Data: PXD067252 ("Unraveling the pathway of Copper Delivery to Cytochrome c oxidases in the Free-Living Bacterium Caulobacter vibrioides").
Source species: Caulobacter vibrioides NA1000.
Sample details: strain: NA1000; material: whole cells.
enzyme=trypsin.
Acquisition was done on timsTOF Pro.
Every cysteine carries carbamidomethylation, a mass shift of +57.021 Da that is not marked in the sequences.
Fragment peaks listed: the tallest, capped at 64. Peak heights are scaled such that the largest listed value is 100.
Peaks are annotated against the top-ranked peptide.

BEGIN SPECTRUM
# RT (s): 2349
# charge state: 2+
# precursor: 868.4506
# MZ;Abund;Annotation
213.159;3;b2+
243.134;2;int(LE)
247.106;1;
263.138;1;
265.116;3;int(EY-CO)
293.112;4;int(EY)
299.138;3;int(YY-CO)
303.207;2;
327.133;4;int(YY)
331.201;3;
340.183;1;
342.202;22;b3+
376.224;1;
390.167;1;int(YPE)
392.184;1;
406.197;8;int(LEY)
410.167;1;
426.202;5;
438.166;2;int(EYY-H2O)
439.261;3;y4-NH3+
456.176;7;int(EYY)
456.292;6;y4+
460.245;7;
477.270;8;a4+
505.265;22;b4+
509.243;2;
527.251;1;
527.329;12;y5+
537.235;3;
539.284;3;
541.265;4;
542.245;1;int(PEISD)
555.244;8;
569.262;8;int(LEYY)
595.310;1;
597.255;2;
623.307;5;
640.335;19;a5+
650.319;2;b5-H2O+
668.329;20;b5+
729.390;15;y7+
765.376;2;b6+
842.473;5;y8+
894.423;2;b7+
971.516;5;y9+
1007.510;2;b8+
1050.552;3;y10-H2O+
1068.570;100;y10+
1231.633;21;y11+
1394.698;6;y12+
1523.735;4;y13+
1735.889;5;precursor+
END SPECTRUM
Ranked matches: {"VLEYYPEISDAPLAR": "99%"}
Modifications: none
Intensity explained: 86%
Bond coverage: 9 of 14
Neutral mass: 1734.887 Da
Order not shown by the fragments: V1-L2, S9-D10, P12-R15